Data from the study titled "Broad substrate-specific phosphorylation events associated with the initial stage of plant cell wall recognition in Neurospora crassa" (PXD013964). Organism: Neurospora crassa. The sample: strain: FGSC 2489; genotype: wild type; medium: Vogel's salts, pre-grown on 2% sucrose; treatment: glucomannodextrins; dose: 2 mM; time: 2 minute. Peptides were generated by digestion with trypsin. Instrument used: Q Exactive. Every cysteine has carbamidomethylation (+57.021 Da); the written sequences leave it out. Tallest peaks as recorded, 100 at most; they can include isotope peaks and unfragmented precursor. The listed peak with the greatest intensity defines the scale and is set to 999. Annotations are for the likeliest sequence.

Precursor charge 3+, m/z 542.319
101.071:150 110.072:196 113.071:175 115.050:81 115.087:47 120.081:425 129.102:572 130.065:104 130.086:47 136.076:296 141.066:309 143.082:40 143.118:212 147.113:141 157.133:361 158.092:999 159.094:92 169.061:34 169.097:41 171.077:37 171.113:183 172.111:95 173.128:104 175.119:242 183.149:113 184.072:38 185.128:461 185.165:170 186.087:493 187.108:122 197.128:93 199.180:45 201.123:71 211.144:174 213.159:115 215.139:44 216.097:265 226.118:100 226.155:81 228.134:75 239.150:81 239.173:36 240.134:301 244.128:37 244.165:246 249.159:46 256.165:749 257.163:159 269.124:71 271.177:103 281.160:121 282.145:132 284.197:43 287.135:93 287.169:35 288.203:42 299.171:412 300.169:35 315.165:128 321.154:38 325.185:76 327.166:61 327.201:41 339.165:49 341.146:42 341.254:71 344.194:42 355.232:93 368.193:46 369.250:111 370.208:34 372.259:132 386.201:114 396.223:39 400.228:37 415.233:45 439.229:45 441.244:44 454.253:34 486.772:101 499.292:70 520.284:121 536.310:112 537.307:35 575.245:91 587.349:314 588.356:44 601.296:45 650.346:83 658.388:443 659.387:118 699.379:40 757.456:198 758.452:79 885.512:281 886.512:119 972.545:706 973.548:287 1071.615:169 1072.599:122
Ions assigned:
* 147.113 = y1 +K
* 244.165 = y2 +P
* 372.259 = y3 +K
* 587.349 = y5 +SQ
* 658.388 = y6 +A
* 757.456 = y7 +V
* 885.512 = y9 +GA
* 972.545 = y10 +S
* 486.772 = y10^2+
* 1071.615 = y11 +V
* 536.310 = y11^2+
* 186.087 = b2 +NA
* 299.171 = b3 +L
* 370.208 = b4 +A
* 441.244 = b5 +A
* 129.102 = y1-18
* 130.086 = y1-17
* 226.155 = y2-18
* 355.232 = y3-17
* 169.061 = b2-17
* 281.160 = b3-18
* 282.145 = b3-17
* 158.092 = a2
* 271.177 = a3
* 216.097 = int SGA
* 226.118 = int VSG-18
* 228.134 = int GAV
* 244.128 = int VSG
* 256.165 = int ALA
* 269.124 = int ASQ-18
* 284.197 = int ALV
* 287.135 = int ASQ
* 315.165 = int VSGA
* 327.201 = int ALAA
* 344.194 = int SQK
* 369.250 = int LAAL
* 386.201 = int VASQ
* 101.071 = immonium Q
* 159.094 = a2 13C
* 588.356 = y5 13C
* 659.387 = y6 13C
* 886.512 = y9 13C
* 973.548 = y10 13C
Interpretation: NALAALVSGAVASQKPK
Confidence in the match: 99%
Mods: none
Cleavages seen: 13 of 16
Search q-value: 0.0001
Organism: Neurospora crassa
Measured neutral mass: 1623.935 Da
Residues the ladder does not order: N1-A2, G9-A10, S13-Q14